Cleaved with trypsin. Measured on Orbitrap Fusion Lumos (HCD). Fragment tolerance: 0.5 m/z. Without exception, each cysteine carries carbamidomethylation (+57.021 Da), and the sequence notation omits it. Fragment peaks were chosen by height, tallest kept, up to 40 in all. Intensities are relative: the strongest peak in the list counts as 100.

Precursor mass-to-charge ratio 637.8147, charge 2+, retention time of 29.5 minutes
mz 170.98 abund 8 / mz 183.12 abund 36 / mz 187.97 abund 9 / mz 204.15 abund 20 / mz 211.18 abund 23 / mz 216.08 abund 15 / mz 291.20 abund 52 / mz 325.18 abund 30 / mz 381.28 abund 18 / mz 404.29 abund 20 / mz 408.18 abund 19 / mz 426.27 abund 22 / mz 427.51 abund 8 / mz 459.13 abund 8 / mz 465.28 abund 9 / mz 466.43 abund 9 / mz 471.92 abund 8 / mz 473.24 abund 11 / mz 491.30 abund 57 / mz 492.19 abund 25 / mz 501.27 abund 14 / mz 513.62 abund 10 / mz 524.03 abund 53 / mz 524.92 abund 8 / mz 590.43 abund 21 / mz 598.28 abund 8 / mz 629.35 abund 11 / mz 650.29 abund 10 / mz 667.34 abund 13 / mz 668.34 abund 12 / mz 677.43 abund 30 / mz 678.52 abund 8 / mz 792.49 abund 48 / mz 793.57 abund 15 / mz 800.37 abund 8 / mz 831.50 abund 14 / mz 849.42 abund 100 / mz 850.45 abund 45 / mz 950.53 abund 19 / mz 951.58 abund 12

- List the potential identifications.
  [Gln->pyro-Glu]-QVNTGDSVSLSGK, probability 99%

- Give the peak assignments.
  183.12 is a2+, 204.15 is y2+, 211.18 is b2+, 291.20 is y3+, 325.18 is b3+, 404.29 is y4+, 408.18 is b4-H2O+, 426.27 is b4+, 465.28 is b5-H2O+, 473.24 is y5-H2O+, 491.30 is y5+, 492.19 is y5+ isotope, 524.03 is y11-H2O++, 590.43 is y6+, 598.28 is b6+, 667.34 is b7-H2O+, 677.43 is y7+, 678.52 is y7+ isotope, 792.49 is y8+, 793.57 is y8+ isotope, 831.50 is y9-H2O+, 849.42 is y9+, 850.45 is y9+ isotope, 950.53 is y10+, 951.58 is y10+ isotope

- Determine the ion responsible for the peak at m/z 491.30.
  m/z 491.30 is labelled y5+, which refers to the last 5 residues (SLSGK), charge 1+.

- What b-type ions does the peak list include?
  b2, b3, b4 and b6.

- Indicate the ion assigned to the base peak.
  The peak at m/z 849.42 belongs to y9+, i.e. the last 9 residues (GDSVSLSGK), charge 1+.